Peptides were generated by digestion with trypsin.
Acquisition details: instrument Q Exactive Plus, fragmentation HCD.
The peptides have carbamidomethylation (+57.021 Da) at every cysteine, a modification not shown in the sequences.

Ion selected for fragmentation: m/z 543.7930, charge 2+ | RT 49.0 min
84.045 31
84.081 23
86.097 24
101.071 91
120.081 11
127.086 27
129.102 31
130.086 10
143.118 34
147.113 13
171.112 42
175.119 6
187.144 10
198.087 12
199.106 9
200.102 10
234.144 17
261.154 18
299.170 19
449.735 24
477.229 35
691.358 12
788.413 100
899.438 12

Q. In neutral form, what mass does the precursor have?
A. 1085.571 Da [(m/z − 1.00728) × 2].

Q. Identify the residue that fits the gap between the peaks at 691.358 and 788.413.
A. Gap 97.055: proline (P), residue mass 97.053.

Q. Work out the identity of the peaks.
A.
147.113 → y(1)
261.154 → y(2)
477.229 → y(4)
691.358 → y(6)
788.413 → y(7)
171.112 → b(2)
299.170 → b(3)
129.102 → y(1)-H2O
130.086 → y(1)-NH3
899.438 → y(8)-NH3
449.735 → y(8)-H2O²⁺
143.118 → a(2)
199.106 → PT internal
200.102 → AQ internal
84.045 → imm Q-NH3
84.081 → imm K-NH3
86.097 → imm L/I
101.071 → imm Q

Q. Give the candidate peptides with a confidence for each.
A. VAQPTITDNK (prob. 99%)

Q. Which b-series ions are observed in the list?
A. b2 and b3.

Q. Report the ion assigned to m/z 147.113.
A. The peak at m/z 147.113 comes from y(1), that is, the last residue (K), charge 1+.

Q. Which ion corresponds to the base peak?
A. The ion y(7) accounts for m/z 788.413: the last 7 residues (PTITDNK), charge 1+.

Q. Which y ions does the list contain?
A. y1, y2, y4, y6 and y7.